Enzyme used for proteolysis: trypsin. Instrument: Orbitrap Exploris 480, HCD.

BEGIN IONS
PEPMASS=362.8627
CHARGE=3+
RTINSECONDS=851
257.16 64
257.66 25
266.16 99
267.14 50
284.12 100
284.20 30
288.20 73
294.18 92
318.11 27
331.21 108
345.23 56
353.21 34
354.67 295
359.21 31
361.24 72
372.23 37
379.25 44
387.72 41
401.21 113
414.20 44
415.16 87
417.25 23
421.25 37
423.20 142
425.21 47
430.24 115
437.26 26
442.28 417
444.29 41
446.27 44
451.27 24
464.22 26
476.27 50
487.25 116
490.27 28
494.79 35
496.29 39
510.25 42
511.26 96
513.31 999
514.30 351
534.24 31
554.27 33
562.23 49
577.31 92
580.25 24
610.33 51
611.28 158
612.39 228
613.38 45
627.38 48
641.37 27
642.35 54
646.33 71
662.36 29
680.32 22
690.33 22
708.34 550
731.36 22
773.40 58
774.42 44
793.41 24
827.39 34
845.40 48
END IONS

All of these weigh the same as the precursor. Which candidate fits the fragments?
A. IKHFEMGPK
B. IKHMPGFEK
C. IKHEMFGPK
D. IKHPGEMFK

D

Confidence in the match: 99%
Annotation:
- 708.34: y6
- 354.67: y6^2+
- 611.28: y5
- 423.20: y7^2+
- 487.25: y8^2+
- 284.12: int(PGE)
- 294.18: y2
- 415.16: int(PGEM)
- 361.24: b3-H2O
- 562.23: int(PGEMF)
- 845.40: y7
- 414.20: y7-H2O^2+
- 827.39: y7-H2O
- 554.27: y4
- 662.36: b6
- 318.11: int(GEM)
- 793.41: b7
- 690.33: y6-H2O